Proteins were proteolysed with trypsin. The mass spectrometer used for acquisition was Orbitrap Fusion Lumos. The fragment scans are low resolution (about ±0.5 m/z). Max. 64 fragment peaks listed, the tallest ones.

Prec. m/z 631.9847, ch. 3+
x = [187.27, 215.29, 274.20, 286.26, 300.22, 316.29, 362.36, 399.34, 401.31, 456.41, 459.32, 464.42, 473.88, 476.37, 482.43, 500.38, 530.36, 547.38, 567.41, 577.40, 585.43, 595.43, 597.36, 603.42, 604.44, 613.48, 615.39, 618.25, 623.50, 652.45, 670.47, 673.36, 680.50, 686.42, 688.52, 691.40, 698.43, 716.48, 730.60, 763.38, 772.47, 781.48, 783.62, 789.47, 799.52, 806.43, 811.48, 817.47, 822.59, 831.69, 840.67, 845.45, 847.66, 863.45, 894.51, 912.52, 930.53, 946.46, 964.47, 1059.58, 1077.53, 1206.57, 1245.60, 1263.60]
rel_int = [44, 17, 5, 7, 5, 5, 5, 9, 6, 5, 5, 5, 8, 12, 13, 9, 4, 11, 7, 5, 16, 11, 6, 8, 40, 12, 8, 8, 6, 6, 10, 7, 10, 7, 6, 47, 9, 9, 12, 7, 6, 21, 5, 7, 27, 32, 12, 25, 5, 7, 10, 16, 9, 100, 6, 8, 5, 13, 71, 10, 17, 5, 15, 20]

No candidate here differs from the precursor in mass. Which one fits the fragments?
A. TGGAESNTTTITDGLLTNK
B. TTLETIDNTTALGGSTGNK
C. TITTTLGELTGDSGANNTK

C: TITTTLGELTGDSGANNTK.

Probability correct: 0.99
Assigned peaks:
* 362.36 = y3
* 476.37 = y4
* 547.38 = y5
* 274.20 = y5(2+)
* 604.44 = y6
* 691.40 = y7
* 806.43 = y8
* 863.45 = y9
* 964.47 = y10
* 1077.53 = y11
* 1206.57 = y12
* 1263.60 = y13
* 840.67 = y17(2+)
* 215.29 = b2
* 316.29 = b3
* 688.52 = b7
* 817.47 = b8
* 930.53 = b9
* 459.32 = y4-NH3
* 673.36 = y7-H2O
* 845.45 = y9-H2O
* 946.46 = y10-H2O
* 473.88 = y10-H2O(2+)
* 1059.58 = y11-H2O
* 1245.60 = y13-H2O
* 623.50 = y13-H2O(2+)
* 730.60 = y15-H2O(2+)
* 399.34 = b4-H2O
* 500.38 = b5-H2O
* 613.48 = b6-H2O
* 670.47 = b7-H2O
* 799.52 = b8-H2O
* 912.52 = b9-H2O
* 187.27 = a2
* 603.42 = a6